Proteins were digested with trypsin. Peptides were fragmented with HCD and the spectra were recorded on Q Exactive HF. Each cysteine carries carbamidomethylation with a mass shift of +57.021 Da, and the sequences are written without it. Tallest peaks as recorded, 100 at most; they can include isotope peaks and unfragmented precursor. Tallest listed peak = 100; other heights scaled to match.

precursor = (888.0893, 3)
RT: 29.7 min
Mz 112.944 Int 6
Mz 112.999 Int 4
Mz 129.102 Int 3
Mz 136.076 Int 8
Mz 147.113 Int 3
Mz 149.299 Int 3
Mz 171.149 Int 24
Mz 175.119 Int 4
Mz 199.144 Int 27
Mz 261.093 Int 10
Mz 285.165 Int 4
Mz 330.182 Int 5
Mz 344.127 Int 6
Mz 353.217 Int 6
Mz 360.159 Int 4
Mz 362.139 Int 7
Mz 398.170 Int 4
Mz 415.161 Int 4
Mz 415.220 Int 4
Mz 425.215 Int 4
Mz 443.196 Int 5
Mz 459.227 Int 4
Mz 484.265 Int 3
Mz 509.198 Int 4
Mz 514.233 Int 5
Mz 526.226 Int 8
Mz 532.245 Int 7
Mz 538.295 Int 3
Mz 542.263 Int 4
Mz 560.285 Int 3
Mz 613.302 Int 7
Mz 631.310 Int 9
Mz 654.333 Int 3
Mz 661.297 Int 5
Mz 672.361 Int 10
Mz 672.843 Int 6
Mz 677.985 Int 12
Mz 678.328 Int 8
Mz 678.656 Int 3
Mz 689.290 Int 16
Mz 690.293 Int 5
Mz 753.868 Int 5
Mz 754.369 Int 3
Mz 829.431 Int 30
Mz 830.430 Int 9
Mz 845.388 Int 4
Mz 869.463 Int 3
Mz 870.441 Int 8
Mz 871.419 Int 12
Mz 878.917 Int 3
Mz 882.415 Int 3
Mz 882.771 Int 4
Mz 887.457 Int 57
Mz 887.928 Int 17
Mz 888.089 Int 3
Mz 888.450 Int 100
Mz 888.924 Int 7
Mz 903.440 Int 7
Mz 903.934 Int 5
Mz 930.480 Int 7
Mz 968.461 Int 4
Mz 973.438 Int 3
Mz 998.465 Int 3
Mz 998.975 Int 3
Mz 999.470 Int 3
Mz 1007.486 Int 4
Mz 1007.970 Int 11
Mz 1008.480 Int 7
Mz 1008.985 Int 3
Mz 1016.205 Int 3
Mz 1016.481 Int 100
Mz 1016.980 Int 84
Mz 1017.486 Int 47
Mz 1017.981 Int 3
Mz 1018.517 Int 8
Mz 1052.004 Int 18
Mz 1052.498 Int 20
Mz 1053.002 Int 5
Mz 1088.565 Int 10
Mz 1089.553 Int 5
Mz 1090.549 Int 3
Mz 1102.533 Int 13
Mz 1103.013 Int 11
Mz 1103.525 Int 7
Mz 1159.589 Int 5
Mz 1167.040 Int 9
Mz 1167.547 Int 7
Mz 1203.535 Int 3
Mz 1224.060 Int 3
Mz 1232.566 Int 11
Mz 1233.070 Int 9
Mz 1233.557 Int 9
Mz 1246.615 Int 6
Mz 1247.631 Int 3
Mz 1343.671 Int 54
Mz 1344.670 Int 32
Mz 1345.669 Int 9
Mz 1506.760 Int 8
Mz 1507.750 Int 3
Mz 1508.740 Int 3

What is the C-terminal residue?
Arginine (R).

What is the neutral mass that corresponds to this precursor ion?
It is 2661.246 Da, since (m/z − 1.00728) × 3 gives that value.

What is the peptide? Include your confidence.
VVMETAPEGNQYPSAASTPGHLSYR
Estimated probability: 0.99

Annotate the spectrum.
136.076 (imm(Y)) | 171.149 (a2) | 175.119 (y1) | 199.144 (b2) | 261.093 (ME internal) | 330.182 (b3) | 344.127 (MET-H2O internal) | 360.159 (VME internal) | 362.139 (MET internal) | 398.170 (PEGN internal) | 415.220 (y7++) | 425.215 (y3) | 459.227 (b4) | 526.226 (PEGNQ internal) | 538.295 (y4) | 542.263 (b5-H2O) | 560.285 (b5) | 613.302 (b6-H2O) | 631.310 (b6) | 689.290 (PEGNQY internal) | 690.293 (PEGNQY internal isotope) | 753.868 (y14++) | 754.369 (y14++ isotope) | 829.431 (y7) | 830.430 (y7 isotope) | 882.415 (precursor-NH3+++) | 888.089 (precursor+++) | 903.440 (y17++) | 903.934 (y17++ isotope) | 930.480 (y8) | 1007.486 (y19-H2O++) | 1007.970 (y19-NH3++) | 1008.480 (y19-NH3++ isotope) | 1008.985 (y19-NH3++ 2nd isotope) | 1016.481 (y19++) | 1016.980 (y19++ isotope) | 1017.486 (y19++ 2nd isotope) | 1017.981 (y19++ 3rd isotope) | 1052.004 (y20++) | 1052.498 (y20++ isotope) | 1053.002 (y20++ 2nd isotope) | 1088.565 (y10) | 1102.533 (y21++) | 1159.589 (y11) | 1167.040 (y22++) | 1167.547 (y22++ isotope) | 1224.060 (y23-NH3++) | 1232.566 (y23++) | 1233.070 (y23++ isotope) | 1246.615 (y12) | 1343.671 (y13) | 1344.670 (y13 isotope) | 1345.669 (y13 2nd isotope) | 1506.760 (y14) | 1507.750 (y14 isotope)

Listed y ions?
y1, y3, y4, y7, y8, y10, y11, y12, y13, y14, y17, y19, y20, y21, y22 and y23.